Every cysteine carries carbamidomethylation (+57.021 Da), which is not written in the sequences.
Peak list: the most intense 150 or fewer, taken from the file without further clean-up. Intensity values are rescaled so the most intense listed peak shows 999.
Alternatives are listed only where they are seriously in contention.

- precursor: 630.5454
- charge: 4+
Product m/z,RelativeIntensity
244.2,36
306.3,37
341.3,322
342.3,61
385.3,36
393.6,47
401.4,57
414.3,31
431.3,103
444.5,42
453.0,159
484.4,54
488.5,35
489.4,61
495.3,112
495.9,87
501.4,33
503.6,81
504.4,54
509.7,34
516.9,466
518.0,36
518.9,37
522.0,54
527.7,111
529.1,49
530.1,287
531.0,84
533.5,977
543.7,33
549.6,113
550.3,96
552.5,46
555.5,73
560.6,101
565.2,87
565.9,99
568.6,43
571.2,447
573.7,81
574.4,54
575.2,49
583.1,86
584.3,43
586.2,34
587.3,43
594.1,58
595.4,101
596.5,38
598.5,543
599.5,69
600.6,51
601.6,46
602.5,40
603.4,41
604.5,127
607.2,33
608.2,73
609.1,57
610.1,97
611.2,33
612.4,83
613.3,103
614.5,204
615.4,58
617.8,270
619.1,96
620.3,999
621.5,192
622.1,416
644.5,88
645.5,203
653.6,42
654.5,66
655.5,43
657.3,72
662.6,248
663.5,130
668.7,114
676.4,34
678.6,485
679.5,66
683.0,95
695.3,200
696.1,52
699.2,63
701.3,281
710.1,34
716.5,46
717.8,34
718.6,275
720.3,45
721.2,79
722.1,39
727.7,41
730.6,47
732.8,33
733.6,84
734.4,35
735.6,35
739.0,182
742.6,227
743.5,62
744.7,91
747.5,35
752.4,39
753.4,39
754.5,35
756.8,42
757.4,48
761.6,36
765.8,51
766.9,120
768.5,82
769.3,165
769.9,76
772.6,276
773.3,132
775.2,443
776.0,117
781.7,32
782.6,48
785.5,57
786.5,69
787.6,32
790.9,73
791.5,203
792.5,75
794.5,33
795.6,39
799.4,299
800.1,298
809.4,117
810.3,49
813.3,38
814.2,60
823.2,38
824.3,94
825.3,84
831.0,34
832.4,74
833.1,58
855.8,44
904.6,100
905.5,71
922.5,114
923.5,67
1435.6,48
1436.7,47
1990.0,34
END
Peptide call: GFTLDQFINQCYGNTEDVGKGR (prob. 99%)
Elemental formula: C108H163N31O37S | Precursor mass error: -0.9 ppm | Intensity explained: 35% | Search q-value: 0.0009
Fragment assignments:
m/z 431.3: y8++
m/z 516.9: y10++
m/z 598.5: y11++
m/z 678.6: y12++
m/z 742.6: y13++
m/z 495.3: y13+++
m/z 799.4: y14++
m/z 533.5: y14+++
m/z 571.2: y15+++
m/z 620.3: y16+++
m/z 701.3: y18+++
m/z 739.0: y19+++
m/z 306.3: b3
m/z 809.4: b7
m/z 922.5: b8
m/z 744.7: b12++
m/z 773.3: b13++
m/z 613.3: y6-H2O
m/z 904.6: b8-H2O
m/z 810.3: b7 iso1
m/z 923.5: b8 iso1

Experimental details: Derived from Magallana gigas. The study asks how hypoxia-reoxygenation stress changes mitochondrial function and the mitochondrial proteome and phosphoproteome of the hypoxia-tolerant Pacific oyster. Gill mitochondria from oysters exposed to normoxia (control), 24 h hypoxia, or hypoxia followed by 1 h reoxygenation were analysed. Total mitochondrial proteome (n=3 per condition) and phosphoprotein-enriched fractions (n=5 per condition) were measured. Sample details: material: gill mitochondria; extract: phosphoprotein-enriched mitochondrial proteins. Proteolysis: trypsin. The fragment scans are low resolution (about ±0.5 m/z).